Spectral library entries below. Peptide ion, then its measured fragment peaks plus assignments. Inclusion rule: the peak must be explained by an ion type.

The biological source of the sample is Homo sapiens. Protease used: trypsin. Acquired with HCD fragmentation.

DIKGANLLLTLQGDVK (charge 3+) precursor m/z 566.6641
101.072 8 immonium Q
129.102 62 y1-H2O
130.086 8 y1-NH3
147.113 28 y1
187.144 19 internal LT-CO
197.128 7 internal LT-H2O
201.123 28 a2
215.139 16 internal LT
246.181 28 y2
343.195 5 y3-H2O
356.703 7 b7²⁺
413.251 7 b8²⁺
418.231 23 y4
528.280 7 y5-H2O
529.263 23 y5-NH3
546.290 41 y5
560.658 6 prec-H2O³⁺
582.290 7 b6-NH3
599.313 54 b6
659.372 56 y6
695.371 20 b7-NH3
712.399 100 b7
760.419 90 y7
808.456 17 b8-NH3
825.480 44 b8
873.504 95 y8
986.582 7 y9
Certainty: confident

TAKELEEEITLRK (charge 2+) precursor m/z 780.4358
129.103 100 y1-H2O
130.087 4 y1-NH3
145.098 16 a2
147.113 5 y1
173.093 7 b2
200.140 7 internal AK
215.140 7 internal IT
243.136 7 internal EL
283.178 5 b3-H2O
301.187 16 b3
303.215 7 y2
371.234 5 y6-H2O²⁺
412.223 14 b4-H2O
430.231 42 b4
517.348 23 y4
543.317 19 b5
621.339 7 y10-H2O²⁺
630.336 10 y10²⁺
672.363 17 b6
685.888 4 y11-NH3²⁺
694.393 83 y11²⁺
707.382 27 b12²⁺
729.916 14 y12²⁺
759.479 17 y6
771.433 56 prec-H2O²⁺
801.399 6 b7
888.519 23 y7
1017.562 41 y8
1043.537 7 b9
1130.646 45 y9
1259.685 47 y10
1387.793 6 y11
Certainty: confident

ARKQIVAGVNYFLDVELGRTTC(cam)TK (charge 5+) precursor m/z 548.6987
201.122 9 internal LD-CO
215.101 9 internal DV
229.117 21 internal LD
248.159 10 y2
271.141 5 internal GVN
344.144 4 internal DVE
376.184 5 internal FLD
408.189 9 y3
412.759 6 b8²⁺
457.225 5 internal LDVE
462.290 15 b9²⁺
468.747 15 y8²⁺
509.237 3 y4
510.806 4 b10-NH3²⁺
519.313 74 b10²⁺
533.268 24 y9²⁺
582.804 43 y10²⁺
592.334 5 b11-NH3²⁺
597.385 3 b5
600.844 27 b11²⁺
610.288 4 y5
631.315 4 y11-H2O²⁺
640.316 100 y11²⁺
674.375 3 b12²⁺
696.448 15 b6
696.858 87 y12²⁺
767.489 5 b7
770.397 13 y13²⁺
823.409 28 y7
919.469 4 y8-NH3
923.564 4 b9
936.488 21 y8
1037.624 14 b10
1047.514 4 y9-H2O
1065.520 25 y9
1279.622 5 y11
Certainty: confident